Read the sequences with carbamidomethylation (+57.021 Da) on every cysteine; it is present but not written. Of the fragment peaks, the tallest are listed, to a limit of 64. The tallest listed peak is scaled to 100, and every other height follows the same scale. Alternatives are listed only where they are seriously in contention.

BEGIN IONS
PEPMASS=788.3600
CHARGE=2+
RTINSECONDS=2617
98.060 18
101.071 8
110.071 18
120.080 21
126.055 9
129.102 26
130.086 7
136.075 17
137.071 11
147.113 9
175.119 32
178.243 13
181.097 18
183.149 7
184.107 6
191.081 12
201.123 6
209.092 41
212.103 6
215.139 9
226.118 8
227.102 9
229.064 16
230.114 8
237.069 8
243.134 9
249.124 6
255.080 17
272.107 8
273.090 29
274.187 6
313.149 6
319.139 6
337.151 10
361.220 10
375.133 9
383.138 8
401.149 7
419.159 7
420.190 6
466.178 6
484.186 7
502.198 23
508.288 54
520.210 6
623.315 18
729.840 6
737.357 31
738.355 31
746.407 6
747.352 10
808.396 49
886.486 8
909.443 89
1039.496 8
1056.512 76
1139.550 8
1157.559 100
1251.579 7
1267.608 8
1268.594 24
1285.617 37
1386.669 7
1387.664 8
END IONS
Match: (+42.01)-M(+15.99)TQTFTANDFSVR (0.90)
PTMs: acetylation on the N-terminus and oxidation on M1
Chemical formula: C67H102N18O24S
Precursor mass error: +1.2 ppm
Order not fixed by the main ion series: none
Ion assignments: 101.07 [immonium Q], 120.08 [immonium F], 175.12 [y1+], 212.10 [internal TQ-H2O], 227.10 [b2-CH4SO+], 230.11 [internal TQ], 249.12 [internal TF], 273.09 [b2-H2O+], 274.19 [y2+], 361.22 [y3+], 401.15 [b3-H2O+], 419.16 [b3+], 502.20 [b4-H2O+], 508.29 [y4+], 520.21 [b4+], 623.32 [y5+], 737.36 [y6+], 808.40 [y7+], 909.44 [y8+], 1056.51 [y9+], 1139.55 [y10-H2O+], 1157.56 [y10+], 1267.61 [y11-H2O+], 1268.59 [y11-NH3+], 1285.62 [y11+], 1386.67 [y12+], 1387.66 [y12+ M+1]

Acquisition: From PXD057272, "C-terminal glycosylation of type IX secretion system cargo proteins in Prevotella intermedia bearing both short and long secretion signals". Organism(s): Prevotella intermedia ATCC 25611 = DSM 20706. Sample details: strain: ATCC 25611; medium: brain-heart infusion and tryptic soy broth with hemin, vitamin K and cysteine; time: 24 h growth. Digested with trypsin. Recorded on Orbitrap Fusion Lumos.